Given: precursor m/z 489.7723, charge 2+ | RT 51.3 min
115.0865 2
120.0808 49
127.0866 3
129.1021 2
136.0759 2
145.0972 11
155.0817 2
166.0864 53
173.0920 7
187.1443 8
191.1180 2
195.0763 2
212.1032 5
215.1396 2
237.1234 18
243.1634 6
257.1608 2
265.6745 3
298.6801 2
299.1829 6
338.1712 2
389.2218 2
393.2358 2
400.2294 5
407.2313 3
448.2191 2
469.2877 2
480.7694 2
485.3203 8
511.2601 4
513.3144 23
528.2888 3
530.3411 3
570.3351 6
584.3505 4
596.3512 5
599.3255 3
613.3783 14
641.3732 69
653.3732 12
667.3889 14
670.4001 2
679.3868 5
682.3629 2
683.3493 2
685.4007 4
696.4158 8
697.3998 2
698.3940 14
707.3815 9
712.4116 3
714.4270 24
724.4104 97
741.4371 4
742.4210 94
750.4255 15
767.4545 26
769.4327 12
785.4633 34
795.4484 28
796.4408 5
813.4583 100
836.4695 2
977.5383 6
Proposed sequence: AARTIQTAF
Confidence in the match: firm
Modified residues: none
Molecular formula: C43H71N13O13
Share of listed intensity explained: 76%
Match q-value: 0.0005
Fragment matches:
- b8, 813.4583
- b7-H2O, 724.4104
- b7, 742.4210
- b6, 641.3732
- y1, 166.0864
- immonium F, 120.0808
- a8, 785.4633
- b8-H2O, 795.4484
- a7, 714.4270
- b5, 513.3144
- y2, 237.1234
- a6, 613.3783
- internal-TA-CO, 145.0972
- a5, 485.3203
- internal-TI-CO, 187.1443
- internal-TA, 173.0920
- b3, 299.1829
- b4, 400.2294
- b8^2+, 407.2313
- internal-TI, 215.1396
- a2, 115.0865
- y3, 338.1712
- y4-H2O, 448.2191
- b5^2+, 257.1608
- y7, 836.4695
- internal-TA-H2O, 155.0817
- p-H2O^2+, 480.7694

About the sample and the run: The sample under study is from Homo sapiens. Protease digestion: not performed. Instrument used: Orbitrap Ascend.